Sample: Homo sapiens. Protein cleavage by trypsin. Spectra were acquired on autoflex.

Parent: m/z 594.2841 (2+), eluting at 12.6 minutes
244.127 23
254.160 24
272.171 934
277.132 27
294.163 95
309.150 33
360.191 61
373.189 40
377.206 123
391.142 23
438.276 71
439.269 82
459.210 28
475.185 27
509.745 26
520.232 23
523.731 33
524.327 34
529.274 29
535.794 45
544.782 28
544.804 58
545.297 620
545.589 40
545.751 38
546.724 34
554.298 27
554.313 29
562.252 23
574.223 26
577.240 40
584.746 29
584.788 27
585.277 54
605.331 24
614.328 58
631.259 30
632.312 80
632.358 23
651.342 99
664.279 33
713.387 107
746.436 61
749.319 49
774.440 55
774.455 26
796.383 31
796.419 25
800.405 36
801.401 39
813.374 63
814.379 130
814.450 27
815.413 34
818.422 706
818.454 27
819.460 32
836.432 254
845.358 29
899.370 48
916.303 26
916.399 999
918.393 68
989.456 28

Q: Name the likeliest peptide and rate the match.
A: RHT(+79.97)VGVADPR - 99%

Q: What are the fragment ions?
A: y2 = 272.17, y6 = 614.33, y7 = 713.39, b2 = 294.16, b3 = 475.19, b5 = 631.26, b8 = 916.40, y2-H2O = 254.16, y8-H3PO4 = 796.42, b3-H3PO4 = 377.21, b6-H3PO4 = 632.36, b8-H3PO4 = 818.42, b8-NH3 = 899.37, p-H3PO4²⁺ = 545.30, p-H2O²⁺ = 585.28

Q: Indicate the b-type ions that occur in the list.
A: b2, b3, b5 and b8.

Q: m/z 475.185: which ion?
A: m/z 475.185 is identified as b3, representing the first 3 residues (RHT), charge 1+.

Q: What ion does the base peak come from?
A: The ion observed at m/z 916.399 is b8. It represents the first 8 residues (RHTVGVAD), charge 1+.

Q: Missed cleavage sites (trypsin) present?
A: 1, namely after R1.